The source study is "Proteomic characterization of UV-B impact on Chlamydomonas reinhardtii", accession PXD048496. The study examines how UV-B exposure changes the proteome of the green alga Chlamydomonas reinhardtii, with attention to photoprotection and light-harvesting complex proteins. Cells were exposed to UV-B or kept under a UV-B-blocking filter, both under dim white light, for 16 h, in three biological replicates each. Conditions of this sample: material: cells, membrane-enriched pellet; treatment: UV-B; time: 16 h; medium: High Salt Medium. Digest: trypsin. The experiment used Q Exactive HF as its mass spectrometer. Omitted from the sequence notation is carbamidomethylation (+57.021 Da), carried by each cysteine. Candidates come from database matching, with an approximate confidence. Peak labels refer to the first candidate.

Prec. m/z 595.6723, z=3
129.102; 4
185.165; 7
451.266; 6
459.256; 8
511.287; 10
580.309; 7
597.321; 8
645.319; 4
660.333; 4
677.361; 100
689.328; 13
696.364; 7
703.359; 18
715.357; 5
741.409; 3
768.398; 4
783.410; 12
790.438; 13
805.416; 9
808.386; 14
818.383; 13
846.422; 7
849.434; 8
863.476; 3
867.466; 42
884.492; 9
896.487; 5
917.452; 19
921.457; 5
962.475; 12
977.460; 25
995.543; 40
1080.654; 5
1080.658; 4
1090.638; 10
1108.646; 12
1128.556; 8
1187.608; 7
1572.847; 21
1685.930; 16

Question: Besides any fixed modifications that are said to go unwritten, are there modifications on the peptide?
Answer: Modifications to report: none.

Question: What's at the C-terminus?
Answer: It is arginine (R).

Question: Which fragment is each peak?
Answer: 451.266 = y(3) | 580.309 = y(4) | 677.361 = y(5) | 790.438 = y(6) | 1572.847 = y(13) | 1685.930 = y(14) | 867.466 = b(8) | 1108.646 = b(10) | 660.333 = y(5)-NH3 | 1090.638 = b(10)-H2O | 185.165 = a(2) | 1080.654 = a(10)

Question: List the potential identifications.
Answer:
* VLTRPNADKLPEIYR - near certain

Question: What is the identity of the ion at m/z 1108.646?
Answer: m/z 1108.646 is b(10): the first 10 residues (VLTRPNADKL), charge 1+.